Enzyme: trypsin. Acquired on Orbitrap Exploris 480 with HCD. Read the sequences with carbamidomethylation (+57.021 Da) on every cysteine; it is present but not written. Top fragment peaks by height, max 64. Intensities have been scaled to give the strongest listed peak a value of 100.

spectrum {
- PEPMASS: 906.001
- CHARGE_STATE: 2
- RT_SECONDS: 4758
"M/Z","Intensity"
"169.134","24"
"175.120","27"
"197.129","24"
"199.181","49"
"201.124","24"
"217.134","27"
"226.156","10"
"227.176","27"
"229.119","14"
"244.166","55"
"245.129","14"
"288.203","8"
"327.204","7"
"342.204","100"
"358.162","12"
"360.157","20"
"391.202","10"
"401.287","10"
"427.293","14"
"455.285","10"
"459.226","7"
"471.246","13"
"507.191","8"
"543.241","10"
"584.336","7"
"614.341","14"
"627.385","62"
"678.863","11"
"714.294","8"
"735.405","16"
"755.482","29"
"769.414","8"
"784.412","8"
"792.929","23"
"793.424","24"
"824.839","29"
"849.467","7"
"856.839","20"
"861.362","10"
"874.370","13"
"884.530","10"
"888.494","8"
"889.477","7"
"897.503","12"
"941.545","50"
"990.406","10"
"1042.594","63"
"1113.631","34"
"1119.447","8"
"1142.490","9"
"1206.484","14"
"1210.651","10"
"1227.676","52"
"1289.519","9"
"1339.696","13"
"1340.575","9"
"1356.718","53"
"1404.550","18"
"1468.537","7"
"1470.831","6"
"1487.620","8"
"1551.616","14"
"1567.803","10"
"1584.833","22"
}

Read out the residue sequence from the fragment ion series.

The precursor ion at m/z 906.001 carries charge 2+, so its neutral mass is 1809.987 Da.

Start at 19.018 (water plus a proton) and follow the y series from the C-terminus:
y1 175.120: +156.102 = R
y2 288.203: +113.083 = L/I
y3 401.287: +113.084 = L/I
y5 627.385: +226.098 = a gap that could be E + P
y6 755.482: +128.097 = K
y7 884.530: +129.048 = E
y8 941.545: +57.015 = G
y9 1042.594: +101.049 = T
y10 1113.631: +71.037 = A
y11 1227.676: +114.045 = N
y12 1356.718: +129.042 = E
y14 1584.833: +228.115 = a gap that could be D + L/I, or E + V
The whole peptide (MH+) lies 226.16 above the last y ion, matching possibly L/I + L/I

Start at 1.007 (a proton) and follow the b series from the N-terminus:
b2 227.176: +226.169 = possibly L/I + L/I
b3 342.204: +115.028 = D
b4 455.285: +113.081 = L/I
b5 584.336: +129.051 = E
b7 769.414: +185.078 = a gap that could be A + N, or G + Q

From these steps alone: <gap 226.169>DLENATGEK<gap 226.098>LLR. Read L as L or I.

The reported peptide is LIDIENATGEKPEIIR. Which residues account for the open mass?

226.169 = LI (calculated 226.168)
226.098 = PE (calculated 226.095)
Total: 1809.984 Da calculated, 1809.987 Da from the precursor.

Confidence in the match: confident, 99%
Labelled peaks: b3 = 342.204, y9 = 1042.594, y5 = 627.385, y12 = 1356.718, y11 = 1227.676, y8 = 941.545, a2 = 199.181, y10 = 1113.631, y6 = 755.482, y1 = 175.120, b2 = 227.176, internal ID-CO = 201.124, y14 = 1584.833, y13^2 = 735.405, a4 = 427.293, internal ID = 229.119, y11^2 = 614.341, y12-NH3 = 1339.696, internal IDIE = 471.246, internal DIE = 358.162, y12^2 = 678.863, b4 = 455.285, y7 = 884.530, y3 = 401.287, y11-NH3 = 1210.651, y14-NH3 = 1567.803, internal KP = 226.156, y14-NH3^2 = 784.412, y2 = 288.203, b7 = 769.414, b5 = 584.336, y15^2 = 849.467
Probably co-isolated: VPFDM(+15.99)SEEFCYM(+15.99)PK, charge 2, m/z 906.37; its peaks: b2 = 197.129, y2 = 244.166, y3 = 391.202, b4 = 459.226, y5 = 714.294, y6 = 861.362, y7 = 990.406, y8 = 1119.447, y9 = 1206.484